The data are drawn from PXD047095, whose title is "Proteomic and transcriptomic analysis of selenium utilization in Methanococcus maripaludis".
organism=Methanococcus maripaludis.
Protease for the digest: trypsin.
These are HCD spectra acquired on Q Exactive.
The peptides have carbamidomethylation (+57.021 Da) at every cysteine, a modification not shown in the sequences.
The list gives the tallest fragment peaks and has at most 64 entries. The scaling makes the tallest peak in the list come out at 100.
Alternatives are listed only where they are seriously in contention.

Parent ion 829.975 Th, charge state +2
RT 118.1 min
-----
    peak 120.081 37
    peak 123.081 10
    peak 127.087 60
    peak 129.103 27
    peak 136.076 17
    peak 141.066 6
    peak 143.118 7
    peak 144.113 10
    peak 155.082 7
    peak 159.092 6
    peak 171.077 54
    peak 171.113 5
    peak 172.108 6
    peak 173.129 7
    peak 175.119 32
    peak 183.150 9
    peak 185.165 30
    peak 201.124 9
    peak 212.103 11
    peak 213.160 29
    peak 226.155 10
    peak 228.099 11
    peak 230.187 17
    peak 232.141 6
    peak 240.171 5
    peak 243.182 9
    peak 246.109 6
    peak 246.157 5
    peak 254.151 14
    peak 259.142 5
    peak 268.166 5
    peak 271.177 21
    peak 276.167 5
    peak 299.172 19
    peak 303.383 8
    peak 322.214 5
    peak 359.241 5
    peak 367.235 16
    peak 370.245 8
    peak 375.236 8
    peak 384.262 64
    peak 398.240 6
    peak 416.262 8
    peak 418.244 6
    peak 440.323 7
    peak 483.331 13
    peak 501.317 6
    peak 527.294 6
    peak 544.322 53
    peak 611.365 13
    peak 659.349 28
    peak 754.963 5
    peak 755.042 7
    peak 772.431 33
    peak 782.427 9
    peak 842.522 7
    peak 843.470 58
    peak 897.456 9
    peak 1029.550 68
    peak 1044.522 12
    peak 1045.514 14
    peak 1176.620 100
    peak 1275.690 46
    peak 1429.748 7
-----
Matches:
1) IVK[+43.0058]VFWALDANLAR: 90%
PTMs: carbamylation on K3 | Elemental formula: C78H123N21O19 | Explained intensity: 60% | Bond coverage: 11 of 13 | Protein: A-type ATP synthase subunit A (atpA, Q6LYE7) | Residues: 408-421 | Protein's organism: Methanococcus maripaludis | Order not shown by the fragments: I1-V2, A10-N11
Fragment assignments:
-----
    peak 120.081 37 [immonium F]
    peak 123.081 10 [unknown]
    peak 127.087 60 [unknown]
    peak 129.103 27 [unknown]
    peak 136.076 17 [unknown]
    peak 141.066 6 [unknown]
    peak 143.118 7 [unknown]
    peak 144.113 10 [unknown]
    peak 155.082 7 [unknown]
    peak 159.092 6 [immonium W]
    peak 171.077 54 [unknown]
    peak 171.113 5 [unknown]
    peak 172.108 6 [unknown]
    peak 173.129 7 [unknown]
    peak 175.119 32 [y1]
    peak 183.150 9 [unknown]
    peak 185.165 30 [a2]
    peak 201.124 9 [unknown]
    peak 212.103 11 [unknown]
    peak 213.160 29 [b2]
    peak 226.155 10 [unknown]
    peak 228.099 11 [unknown]
    peak 230.187 17 [unknown]
    peak 232.141 6 [unknown]
    peak 240.171 5 [unknown]
    peak 243.182 9 [internal VK[+43.0058]-CO]
    peak 246.109 6 [unknown]
    peak 246.157 5 [y2]
    peak 254.151 14 [unknown]
    peak 259.142 5 [unknown]
    peak 268.166 5 [unknown]
    peak 271.177 21 [internal VK[+43.0058]]
    peak 276.167 5 [unknown]
    peak 299.172 19 [internal ANL]
    peak 303.383 8 [unknown]
    peak 322.214 5 [unknown]
    peak 359.241 5 [y3]
    peak 367.235 16 [b3-NH3]
    peak 370.245 8 [internal VK[+43.0058]V]
    peak 375.236 8 [unknown]
    peak 384.262 64 [b3]
    peak 398.240 6 [unknown]
    peak 416.262 8 [unknown]
    peak 418.244 6 [internal K[+43.0058]VF]
    peak 440.323 7 [unknown]
    peak 483.331 13 [b4]
    peak 501.317 6 [unknown]
    peak 527.294 6 [y5-NH3]
    peak 544.322 53 [y5]
    peak 611.365 13 [unknown]
    peak 659.349 28 [y6]
    peak 754.963 5 [unknown]
    peak 755.042 7 [unknown]
    peak 772.431 33 [y7]
    peak 782.427 9 [unknown]
    peak 842.522 7 [unknown]
    peak 843.470 58 [y8]
    peak 897.456 9 [unknown]
    peak 1029.550 68 [y9]
    peak 1044.522 12 [unknown]
    peak 1045.514 14 [unknown]
    peak 1176.620 100 [y10]
    peak 1275.690 46 [y11]
    peak 1429.748 7 [unknown]
-----